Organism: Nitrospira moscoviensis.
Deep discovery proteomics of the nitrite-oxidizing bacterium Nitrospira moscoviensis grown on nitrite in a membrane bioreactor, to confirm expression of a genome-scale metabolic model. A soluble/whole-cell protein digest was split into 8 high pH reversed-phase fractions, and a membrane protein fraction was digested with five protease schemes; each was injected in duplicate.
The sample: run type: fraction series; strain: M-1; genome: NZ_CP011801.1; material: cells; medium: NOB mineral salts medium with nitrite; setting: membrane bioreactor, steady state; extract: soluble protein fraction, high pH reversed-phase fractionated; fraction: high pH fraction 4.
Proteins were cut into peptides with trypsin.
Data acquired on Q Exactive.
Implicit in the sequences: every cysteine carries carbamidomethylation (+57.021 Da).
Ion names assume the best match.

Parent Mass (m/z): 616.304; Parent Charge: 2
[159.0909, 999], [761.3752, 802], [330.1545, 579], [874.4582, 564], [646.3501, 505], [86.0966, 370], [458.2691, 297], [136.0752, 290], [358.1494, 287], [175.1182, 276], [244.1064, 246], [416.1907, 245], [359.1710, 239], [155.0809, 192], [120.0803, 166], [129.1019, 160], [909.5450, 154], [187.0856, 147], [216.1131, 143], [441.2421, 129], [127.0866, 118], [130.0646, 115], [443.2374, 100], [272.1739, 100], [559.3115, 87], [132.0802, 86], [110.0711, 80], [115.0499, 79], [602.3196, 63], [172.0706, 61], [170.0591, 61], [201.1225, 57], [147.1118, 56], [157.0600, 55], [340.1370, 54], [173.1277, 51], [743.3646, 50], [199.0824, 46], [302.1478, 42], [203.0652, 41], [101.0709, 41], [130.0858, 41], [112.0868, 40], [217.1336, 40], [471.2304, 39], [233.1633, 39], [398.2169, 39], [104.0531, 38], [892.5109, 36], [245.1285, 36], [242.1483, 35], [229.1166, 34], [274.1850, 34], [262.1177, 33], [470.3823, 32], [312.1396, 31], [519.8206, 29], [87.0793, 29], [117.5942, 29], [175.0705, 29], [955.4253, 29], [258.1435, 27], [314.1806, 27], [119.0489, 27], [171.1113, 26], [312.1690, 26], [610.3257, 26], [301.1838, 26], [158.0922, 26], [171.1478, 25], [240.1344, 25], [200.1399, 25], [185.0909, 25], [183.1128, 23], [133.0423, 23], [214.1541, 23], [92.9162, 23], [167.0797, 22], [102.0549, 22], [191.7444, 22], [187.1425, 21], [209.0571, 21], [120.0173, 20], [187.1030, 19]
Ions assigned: y1 +R (175.12), y2 +V (274.19), y4 +PS (458.27), y5 +T (559.31), y6 +S (646.35), y7 +D (761.38), y8 +I (874.46), b2 +GG (115.05), b3 +G (172.07), b4 +W (358.15), b5 +I (471.23), y1-NH3 (158.09), y4-NH3 (441.24), y7-H2O (743.36), b4-H2O (340.14), a4 (330.15), a5 (443.24), int PS-H2O (167.08), int DS-CO (175.07), int PS (185.09), int ID-CO (201.12), int DS (203.07), int GW-CO (216.11), int ID (229.12), int GW (244.11), imm. L/I (86.10), imm. R-NH3 (112.09), imm. W (159.09)
Interpretation: GGGWIDSTPSVR
Certainty: confident
PTMs: none; Molecular formula: C53H82N16O18; Calculated mass: 1230.5993 Da; Bonds covered: 9 of 11; Source protein: Sulfatase-modifying factor enzyme-like domain-containing protein (NITMOv2_4541, A0A0K2GJ04); Position in protein: 261-272; Species: Nitrospira moscoviensis; Residues whose order the peaks leave open: P9-S10